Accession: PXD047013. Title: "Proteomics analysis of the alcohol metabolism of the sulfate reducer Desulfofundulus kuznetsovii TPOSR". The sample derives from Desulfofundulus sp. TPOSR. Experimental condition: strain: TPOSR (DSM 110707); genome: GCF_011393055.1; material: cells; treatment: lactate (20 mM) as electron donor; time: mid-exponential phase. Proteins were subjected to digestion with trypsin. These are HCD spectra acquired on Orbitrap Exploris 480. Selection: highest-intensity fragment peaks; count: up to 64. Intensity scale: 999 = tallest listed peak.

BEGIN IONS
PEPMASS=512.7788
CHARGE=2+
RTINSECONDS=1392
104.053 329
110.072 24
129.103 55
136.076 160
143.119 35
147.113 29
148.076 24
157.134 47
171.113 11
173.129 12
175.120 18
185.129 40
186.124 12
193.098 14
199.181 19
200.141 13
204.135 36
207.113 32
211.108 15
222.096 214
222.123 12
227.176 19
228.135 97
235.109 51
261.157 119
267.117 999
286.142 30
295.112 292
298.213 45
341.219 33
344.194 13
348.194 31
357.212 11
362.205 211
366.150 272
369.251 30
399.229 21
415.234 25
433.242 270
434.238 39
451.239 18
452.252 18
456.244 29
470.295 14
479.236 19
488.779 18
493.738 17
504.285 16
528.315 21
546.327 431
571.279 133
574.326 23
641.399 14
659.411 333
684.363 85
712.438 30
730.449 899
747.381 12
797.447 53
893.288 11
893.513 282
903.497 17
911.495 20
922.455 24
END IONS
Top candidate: MYAIIATGGK [confident, 99%]
Mods: none | Chemical formula: C46H77N11O13S | Precursor mass error: +0.7 ppm | Backbone bonds with an ion: 9 of 9 | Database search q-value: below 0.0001 | Protein: Large ribosomal subunit protein bL21 (rplU, A0A1M6FIA6) | Protein positions: 1-10 | Observed mass: 1023.543 Da | Residues the ladder does not order: none
Assignments: 267.117 is a(2), 730.449 is y(8), 546.327 is y(6), 659.411 is y(7), 104.053 is M immonium, 295.112 is b(2), 893.513 is y(9), 366.150 is b(3), 433.242 is y(5), 362.205 is y(4), 136.076 is Y immonium, 261.157 is y(3), 129.103 is y(1)-H2O, 235.109 is int(YA), 157.134 is int(AI-CO), 298.213 is int(AII), 185.129 is int(AI), 204.135 is y(2), 207.113 is int(YA-CO), 348.194 is int(YAI), 712.438 is y(8)-H2O, 369.251 is int(AIIA), 147.113 is y(1), 415.234 is y(5)-H2O, 528.315 is y(6)-H2O, 479.236 is b(4), 199.181 is int(II-CO), 227.176 is int(II), 451.239 is a(4), 641.399 is y(7)-H2O, 344.194 is y(4)-H2O, 186.124 is y(2)-H2O, 357.212 is y(8)-NH3^2